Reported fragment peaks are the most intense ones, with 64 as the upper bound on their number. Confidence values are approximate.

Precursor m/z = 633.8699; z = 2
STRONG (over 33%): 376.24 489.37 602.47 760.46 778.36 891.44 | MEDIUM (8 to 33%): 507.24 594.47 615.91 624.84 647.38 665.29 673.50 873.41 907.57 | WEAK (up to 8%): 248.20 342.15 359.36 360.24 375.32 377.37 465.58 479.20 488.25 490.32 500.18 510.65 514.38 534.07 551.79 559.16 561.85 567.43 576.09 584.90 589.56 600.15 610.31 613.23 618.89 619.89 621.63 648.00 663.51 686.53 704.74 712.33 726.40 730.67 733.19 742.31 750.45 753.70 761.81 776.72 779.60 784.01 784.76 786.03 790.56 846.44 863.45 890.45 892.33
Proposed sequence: MDLFSALIK[+229.1629] (0.99)
Modified residues: a TMT 6/10/11-plex tag on K9 | Theoretical neutral mass: 1265.7256 Da | Share of listed intensity explained: 77% | Backbone bonds with an ion: 6 of 8 | Order not shown by the fragments: M1-L3
Peak assignments: 342.15 is b3-H2O | 360.24 is b3 | 376.24 is y1 | 377.37 is y1+i | 479.20 is a4 | 489.37 is y2 | 490.32 is y2+i | 507.24 is b4 | 602.47 is y3 | 624.84 is parent-H2O²⁺ | 647.38 is b6-H2O | 665.29 is b6 | 673.50 is y4 | 760.46 is y5 | 778.36 is b7 | 863.45 is a8 | 873.41 is b8-H2O | 891.44 is b8 | 892.33 is b8+i | 907.57 is y6

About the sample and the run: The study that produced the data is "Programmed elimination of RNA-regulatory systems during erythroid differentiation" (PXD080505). Species in the dataset: Homo sapiens and Mus musculus. The sample: material: sorted blood reticulocytes; method: TMT multiplexed, SPS-MS3 with FAIMS; fraction: BPRP fraction 02. Digest: trypsin. Fragmentation | CID. Low-resolution MS/MS; allow 0.5 m/z on fragment masses.